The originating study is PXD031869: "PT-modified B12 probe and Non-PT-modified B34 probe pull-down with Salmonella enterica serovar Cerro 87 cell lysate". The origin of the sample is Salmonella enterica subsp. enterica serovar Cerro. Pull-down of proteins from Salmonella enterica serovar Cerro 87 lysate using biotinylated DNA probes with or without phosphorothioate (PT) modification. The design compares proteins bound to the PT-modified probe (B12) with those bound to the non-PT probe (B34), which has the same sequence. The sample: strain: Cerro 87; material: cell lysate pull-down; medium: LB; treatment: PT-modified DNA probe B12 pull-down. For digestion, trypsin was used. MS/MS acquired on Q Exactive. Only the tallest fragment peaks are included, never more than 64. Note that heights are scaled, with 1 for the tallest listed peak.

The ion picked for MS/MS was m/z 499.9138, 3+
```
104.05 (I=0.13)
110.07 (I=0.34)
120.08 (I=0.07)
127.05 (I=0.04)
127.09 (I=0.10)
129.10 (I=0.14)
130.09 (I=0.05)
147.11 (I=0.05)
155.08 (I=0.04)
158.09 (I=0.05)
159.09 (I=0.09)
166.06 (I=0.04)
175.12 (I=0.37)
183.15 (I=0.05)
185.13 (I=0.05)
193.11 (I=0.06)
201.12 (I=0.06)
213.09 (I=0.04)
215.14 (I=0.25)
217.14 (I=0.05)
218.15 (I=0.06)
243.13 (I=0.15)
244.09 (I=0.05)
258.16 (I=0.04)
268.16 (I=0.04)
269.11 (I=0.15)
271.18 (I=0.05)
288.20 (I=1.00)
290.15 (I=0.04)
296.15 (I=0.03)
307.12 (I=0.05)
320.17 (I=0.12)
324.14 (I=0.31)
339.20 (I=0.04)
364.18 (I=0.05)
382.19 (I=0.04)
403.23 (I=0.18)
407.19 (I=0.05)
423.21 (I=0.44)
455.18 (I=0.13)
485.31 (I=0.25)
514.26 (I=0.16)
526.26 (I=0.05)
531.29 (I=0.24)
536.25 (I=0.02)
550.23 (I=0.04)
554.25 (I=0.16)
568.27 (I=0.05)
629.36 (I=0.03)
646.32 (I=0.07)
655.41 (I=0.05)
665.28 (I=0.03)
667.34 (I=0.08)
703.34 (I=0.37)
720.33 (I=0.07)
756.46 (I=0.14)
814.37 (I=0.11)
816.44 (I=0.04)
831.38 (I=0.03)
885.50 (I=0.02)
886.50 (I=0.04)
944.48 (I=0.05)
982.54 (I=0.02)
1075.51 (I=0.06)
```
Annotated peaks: 104.05 (Imm-M), 110.07 (Imm-H), 158.09 (y1-NH3), 159.09 (Imm-W), 175.12 (y1), 244.09 (internal-DQ), 258.16 (a2), 269.11 (internal-HM), 271.18 (y2-NH3), 288.20 (y2), 296.15 (internal-WH-CO), 324.14 (internal-WH), 382.19 (internal-HML), 403.23 (y3), 407.19 (y7-H2O 2+), 423.21 (b3), 455.18 (internal-WHM), 514.26 (y4-NH3), 526.26 (a4), 531.29 (y4), 554.25 (b4), 568.27 (internal-WHML), 646.32 (y5), 667.34 (b5), 703.34 (y6), 814.37 (y7-NH3), 831.38 (y7), 944.48 (y8), 1075.51 (y9)
Candidate peptides:
#1 VWHMLQGDQDLR, probability 0.99
Modified residues: none
Calculated monoisotopic mass: 1496.7194 Da
Intensity explained: 67%
Bonds covered: 9 of 11
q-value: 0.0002
Precursor neutral mass: 1496.720 Da
Order not fixed by the main ion series: V1-H3